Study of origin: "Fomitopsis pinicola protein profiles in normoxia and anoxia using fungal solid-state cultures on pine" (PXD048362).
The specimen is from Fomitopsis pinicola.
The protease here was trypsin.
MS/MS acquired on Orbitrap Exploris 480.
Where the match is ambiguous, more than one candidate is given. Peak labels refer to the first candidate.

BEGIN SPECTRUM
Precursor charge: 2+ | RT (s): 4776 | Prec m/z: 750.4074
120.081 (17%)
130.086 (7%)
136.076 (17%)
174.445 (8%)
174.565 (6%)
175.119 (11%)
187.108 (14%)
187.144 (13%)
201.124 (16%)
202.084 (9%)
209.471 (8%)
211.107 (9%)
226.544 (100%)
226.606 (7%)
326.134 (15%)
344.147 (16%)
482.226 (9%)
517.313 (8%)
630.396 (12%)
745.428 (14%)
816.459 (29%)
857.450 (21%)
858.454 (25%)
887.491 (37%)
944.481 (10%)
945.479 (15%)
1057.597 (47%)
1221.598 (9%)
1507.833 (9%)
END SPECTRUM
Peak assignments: y1 (175.12) | y5 (517.31) | y6 (630.40) | y7 (745.43) | y8 (816.46) | y9 (887.49) | y11 (1057.60) | b3 (344.15) | b2-H2O (211.11) | b3-H2O (326.13) | b5-H2O (482.23) | a2 (201.12)
Best candidate: EVDVGLAADIGTLAR
Confidence: almost certain
Modifications: none
Formula: C64H110N18O23
Monoisotopic mass: 1498.7991 Da
Precursor mass error: +0.7 ppm
Observed mass: 1498.800 Da
Order not fixed by the main ion series: E1-D3, G5-L6, G11-A14